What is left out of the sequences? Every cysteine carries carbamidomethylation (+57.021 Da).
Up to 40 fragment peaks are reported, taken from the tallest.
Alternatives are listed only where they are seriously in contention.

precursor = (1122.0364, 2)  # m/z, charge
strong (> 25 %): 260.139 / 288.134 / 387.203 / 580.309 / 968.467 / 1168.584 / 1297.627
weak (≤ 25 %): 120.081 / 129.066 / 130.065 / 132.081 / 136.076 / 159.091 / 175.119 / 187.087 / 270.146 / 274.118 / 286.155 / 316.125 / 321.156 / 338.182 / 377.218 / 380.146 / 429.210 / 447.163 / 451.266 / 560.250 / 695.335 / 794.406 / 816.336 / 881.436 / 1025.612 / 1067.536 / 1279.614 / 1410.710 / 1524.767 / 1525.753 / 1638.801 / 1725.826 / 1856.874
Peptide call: TWVMSNNIETVSSVDEIYR
P(correct): 99%
Not ruled out: none found
Modified residues: none
Chemical formula: C97H151N25O34S
Precursor mass error: +0.3 ppm
Cleavages seen: 17 of 18
Taxon: Spodoptera frugiperda
Stretches of unproven order: T1-W2
Ions assigned: 136.076 -> immonium Y; 159.091 -> immonium W; 175.119 -> y1; 260.139 -> a2; 286.155 -> internal WV; 288.134 -> b2; 316.125 -> internal SNN; 321.156 -> y2-NH3; 338.182 -> y2; 387.203 -> b3; 429.210 -> internal SNNI; 447.163 -> internal MSNN; 451.266 -> y3; 580.309 -> y4; 695.335 -> y5; 794.406 -> y6; 816.336 -> b7-NH3; 881.436 -> y7; 968.467 -> y8; 1067.536 -> y9; 1168.584 -> y10; 1279.614 -> y11-H2O; 1297.627 -> y11; 1410.710 -> y12; 1524.767 -> y13; 1638.801 -> y14; 1725.826 -> y15; 1856.874 -> y16

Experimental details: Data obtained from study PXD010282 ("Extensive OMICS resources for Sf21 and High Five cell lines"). Species in the dataset: Spodoptera frugiperda and Trichoplusia ni. Conditions of this sample: strain: Sf21; material: cells; extract: tryptic peptides, high pH reversed-phase prefractionated; method: MaxQuant Andromeda peak list, HCD FTMS. Protease: trypsin. Where isotope peaks gave a fragment's charge, it was converted to its singly charged m/z.